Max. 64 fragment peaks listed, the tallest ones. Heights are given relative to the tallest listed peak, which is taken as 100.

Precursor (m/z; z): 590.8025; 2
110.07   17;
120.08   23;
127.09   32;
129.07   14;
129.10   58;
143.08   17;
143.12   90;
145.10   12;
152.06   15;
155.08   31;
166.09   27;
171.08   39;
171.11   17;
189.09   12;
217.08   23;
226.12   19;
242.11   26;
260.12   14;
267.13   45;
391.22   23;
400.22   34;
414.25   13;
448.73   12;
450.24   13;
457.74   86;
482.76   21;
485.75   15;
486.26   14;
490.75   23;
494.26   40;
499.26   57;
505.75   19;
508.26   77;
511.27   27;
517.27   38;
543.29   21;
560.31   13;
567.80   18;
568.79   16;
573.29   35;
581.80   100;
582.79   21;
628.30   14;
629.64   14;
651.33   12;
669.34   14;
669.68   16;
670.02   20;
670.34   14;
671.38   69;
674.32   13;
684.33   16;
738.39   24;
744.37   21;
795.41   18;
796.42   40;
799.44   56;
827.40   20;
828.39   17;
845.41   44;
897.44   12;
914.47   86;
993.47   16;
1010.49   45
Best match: GISREKQDTF, 99%
Formula: C50H81N15O18 | Theoretical neutral mass: 1179.5884 Da | Precursor error: +1.7 ppm | Backbone bonds with an ion: 7 of 9 | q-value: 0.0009 | Source protein: 3-ketoacyl-CoA thiolase, peroxisomal (ACAA1, P09110) | Species: Homo sapiens | Precursor neutral mass: 1179.590 Da | Residues whose order the peaks leave open: G1-I2, S3-R4
Assigned peaks:
- y1, 166.09
- y2, 267.13
- y8, 1010.49
- y8 2+, 505.75
- b2, 171.11
- b4, 414.25
- b5, 543.29
- b6, 671.38
- b7, 799.44
- b7 2+, 400.22
- b8, 914.47
- b8 2+, 457.74
- b9 2+, 508.26
- y8-NH3, 993.47
- b7-H2O 2+, 391.22
- b8-NH3, 897.44
- b8-H2O 2+, 448.73
- b9-H2O 2+, 499.26
- a2, 143.12
- p-H2O 2+, 581.80
- DT-CO internal, 189.09
- DT internal, 217.08
- immonium F, 120.08

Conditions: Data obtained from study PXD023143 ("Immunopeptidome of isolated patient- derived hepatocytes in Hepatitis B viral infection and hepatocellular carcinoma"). Material from Homo sapiens was analysed. Sample details: extract: HLA-I bound peptides (immunoprecipitation). Measurement was carried out with no protease digestion. MS2 spectra: HCD, acquired on Orbitrap Fusion Lumos.